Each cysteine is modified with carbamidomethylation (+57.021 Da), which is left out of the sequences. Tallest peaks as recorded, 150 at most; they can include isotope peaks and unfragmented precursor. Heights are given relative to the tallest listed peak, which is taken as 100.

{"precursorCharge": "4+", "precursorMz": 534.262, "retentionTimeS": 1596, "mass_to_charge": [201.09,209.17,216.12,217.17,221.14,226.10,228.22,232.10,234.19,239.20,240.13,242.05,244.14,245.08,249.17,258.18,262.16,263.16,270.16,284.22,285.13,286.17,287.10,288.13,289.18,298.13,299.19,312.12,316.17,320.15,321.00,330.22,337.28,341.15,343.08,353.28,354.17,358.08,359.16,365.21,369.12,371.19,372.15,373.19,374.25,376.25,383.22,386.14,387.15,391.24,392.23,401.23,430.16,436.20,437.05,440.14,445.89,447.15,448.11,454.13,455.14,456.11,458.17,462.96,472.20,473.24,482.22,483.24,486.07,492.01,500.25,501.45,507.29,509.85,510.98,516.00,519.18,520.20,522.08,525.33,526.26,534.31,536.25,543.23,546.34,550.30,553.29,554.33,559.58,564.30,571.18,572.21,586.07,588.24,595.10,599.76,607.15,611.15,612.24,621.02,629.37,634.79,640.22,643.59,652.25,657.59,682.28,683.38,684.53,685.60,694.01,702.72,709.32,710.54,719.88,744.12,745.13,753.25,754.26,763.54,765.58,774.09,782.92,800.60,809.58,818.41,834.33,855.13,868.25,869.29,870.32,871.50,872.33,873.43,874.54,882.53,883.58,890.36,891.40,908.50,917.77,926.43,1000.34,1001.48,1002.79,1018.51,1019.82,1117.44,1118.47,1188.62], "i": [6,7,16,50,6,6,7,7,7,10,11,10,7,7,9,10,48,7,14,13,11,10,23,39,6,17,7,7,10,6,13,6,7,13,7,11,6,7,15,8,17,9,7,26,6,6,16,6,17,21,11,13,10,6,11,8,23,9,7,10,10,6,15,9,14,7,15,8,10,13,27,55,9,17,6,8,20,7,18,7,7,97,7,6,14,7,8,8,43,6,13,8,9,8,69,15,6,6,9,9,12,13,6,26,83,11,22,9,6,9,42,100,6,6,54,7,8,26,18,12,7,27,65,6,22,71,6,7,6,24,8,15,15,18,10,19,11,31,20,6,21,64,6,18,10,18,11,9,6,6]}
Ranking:
  IAVSEACTNAVQHAYKEDK 0.99
Chemical formula: C90H144N26O32S | Backbone bonds with an ion: 14 of 18 | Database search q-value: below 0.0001 | From protein: Serine-protein kinase RsbW (rsbW, P17904) | Residues: 45-63 | Species: Bacillus subtilis | Neutral mass: 2133.019 Da
Fragment ions: y12^2 at 702.72; y11^2 at 652.25; y10^2 at 595.10; y2 at 262.16; y9^2 at 559.58; y7 at 890.36; b5 at 500.25; y6 at 753.25; y5 at 682.28; y4 at 519.18; y7 isotope at 891.40; y15^2 at 882.53; y8 at 1018.51; b5-18 at 482.22; a5 at 472.20; b6 at 571.18; b3 at 284.22; y9 at 1117.44; y5 isotope at 683.38; b4 at 371.19; b6-18 at 553.29; y4 isotope at 520.20; y10 at 1188.62; y9 isotope at 1118.47

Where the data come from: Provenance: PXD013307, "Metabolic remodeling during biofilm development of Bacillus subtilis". In terms of species, the sample is from Bacillus subtilis subsp. subtilis NCIB 3610 = ATCC 6051 = DSM 10. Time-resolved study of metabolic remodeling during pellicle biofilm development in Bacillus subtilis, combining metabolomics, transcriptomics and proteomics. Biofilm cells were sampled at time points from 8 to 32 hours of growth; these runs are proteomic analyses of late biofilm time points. The sample: strain: NCIB 3610; material: pellicle biofilm cells; time: 32 h. The digesting enzyme was trypsin. Peptides were fragmented with HCD. Fragment m/z values are accurate only to about 0.5.